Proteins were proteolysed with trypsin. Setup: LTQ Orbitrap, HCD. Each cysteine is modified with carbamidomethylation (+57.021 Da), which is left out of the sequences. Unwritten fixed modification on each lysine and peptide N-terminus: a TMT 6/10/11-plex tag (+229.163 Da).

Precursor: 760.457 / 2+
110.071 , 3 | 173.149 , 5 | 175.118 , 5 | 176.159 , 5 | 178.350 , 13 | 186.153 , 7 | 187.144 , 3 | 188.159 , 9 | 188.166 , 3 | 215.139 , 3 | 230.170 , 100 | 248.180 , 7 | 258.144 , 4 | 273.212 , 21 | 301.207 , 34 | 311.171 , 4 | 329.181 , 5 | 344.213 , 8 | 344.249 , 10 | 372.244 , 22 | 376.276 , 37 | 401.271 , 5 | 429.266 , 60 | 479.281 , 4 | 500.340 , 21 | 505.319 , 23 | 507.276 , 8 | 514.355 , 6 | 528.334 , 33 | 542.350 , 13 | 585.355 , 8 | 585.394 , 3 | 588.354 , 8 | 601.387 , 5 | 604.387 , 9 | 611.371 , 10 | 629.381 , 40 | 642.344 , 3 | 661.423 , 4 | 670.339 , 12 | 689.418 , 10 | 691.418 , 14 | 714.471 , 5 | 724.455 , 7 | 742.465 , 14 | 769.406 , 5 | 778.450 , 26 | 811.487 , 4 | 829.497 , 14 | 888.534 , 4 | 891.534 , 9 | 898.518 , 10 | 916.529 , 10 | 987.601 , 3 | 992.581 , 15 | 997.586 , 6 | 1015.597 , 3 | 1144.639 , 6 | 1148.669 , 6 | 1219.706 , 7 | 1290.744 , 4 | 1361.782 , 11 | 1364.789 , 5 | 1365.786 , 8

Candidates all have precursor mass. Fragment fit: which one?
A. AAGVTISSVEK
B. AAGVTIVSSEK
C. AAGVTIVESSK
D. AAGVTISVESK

Final answer: A, AAGVTISSVEK.

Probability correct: 99%
Assigned peaks:
int. TI-28: 187.144
int. TI: 215.139
tag ion: 230.170
int. GVT: 258.144
a1: 273.212
b1: 301.207
int. AGVT: 329.181
a2: 344.249
b2: 372.244
y1: 376.276
a3: 401.271
b3: 429.266
a4: 500.340
y2: 505.319
b4: 528.334
a5: 601.387
y3: 604.387
b5-18: 611.371
b5: 629.381
y4: 691.418
a6: 714.471
b6-18: 724.455
b6: 742.465
y5: 778.450
b7-18: 811.487
b7: 829.497
a8: 888.534
y6: 891.534
b8-18: 898.518
b8: 916.529
a9: 987.601
y7: 992.581
b9-18: 997.586
b9: 1015.597
b10: 1144.639
y9: 1148.669
y10: 1219.706